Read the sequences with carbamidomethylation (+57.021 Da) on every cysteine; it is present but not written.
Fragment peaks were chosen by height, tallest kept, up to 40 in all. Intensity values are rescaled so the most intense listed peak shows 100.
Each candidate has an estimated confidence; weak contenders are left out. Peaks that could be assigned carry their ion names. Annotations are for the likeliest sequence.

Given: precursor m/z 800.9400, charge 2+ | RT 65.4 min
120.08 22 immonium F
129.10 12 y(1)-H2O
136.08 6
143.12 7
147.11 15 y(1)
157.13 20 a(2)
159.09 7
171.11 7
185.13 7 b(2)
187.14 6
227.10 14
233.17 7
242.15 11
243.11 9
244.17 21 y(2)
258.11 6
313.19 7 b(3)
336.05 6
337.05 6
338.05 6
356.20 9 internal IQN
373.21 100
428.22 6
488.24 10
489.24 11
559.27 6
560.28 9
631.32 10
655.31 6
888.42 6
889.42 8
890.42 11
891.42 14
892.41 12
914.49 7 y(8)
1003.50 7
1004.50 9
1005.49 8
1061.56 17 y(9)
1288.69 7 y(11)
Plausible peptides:
1. AIQNLFEEGIQ[+0.9840]LPK (likely)
Neutral mass: 1599.865 Da

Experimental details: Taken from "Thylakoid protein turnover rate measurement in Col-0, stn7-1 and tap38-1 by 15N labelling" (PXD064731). Sample organism: Arabidopsis thaliana. The protein sample was treated with trypsin for digestion. MS/MS on Orbitrap Exploris 240, fragmentation by HCD.